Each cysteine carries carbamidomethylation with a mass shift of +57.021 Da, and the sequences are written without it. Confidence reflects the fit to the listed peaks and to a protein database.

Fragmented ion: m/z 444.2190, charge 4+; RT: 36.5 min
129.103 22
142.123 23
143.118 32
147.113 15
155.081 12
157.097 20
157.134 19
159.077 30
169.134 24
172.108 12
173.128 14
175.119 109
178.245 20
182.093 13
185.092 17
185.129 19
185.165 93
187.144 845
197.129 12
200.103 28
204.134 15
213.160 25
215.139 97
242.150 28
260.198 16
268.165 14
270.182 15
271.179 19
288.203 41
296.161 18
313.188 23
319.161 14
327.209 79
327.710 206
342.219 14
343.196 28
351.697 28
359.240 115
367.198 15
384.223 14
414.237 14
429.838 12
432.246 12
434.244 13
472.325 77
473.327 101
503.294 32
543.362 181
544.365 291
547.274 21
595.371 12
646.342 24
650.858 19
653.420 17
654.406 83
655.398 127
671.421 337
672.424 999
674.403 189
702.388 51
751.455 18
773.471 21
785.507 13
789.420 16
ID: DAGDDPDVTHGVAIHVR
Match probability: 0.55
Runners-up: something unlisted 0.45
Peak assignments:
159.077  a2
175.119  y1
434.244  y12 3+
595.371  y5
650.858  y12 2+
751.455  y7

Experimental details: The biological material was derived from Moorella thermoacetica ATCC 39073. Recorded for this sample: strain: ATCC 39073. The protease used was trypsin. Note that the data were acquired on Orbitrap Fusion Lumos with HCD fragmentation.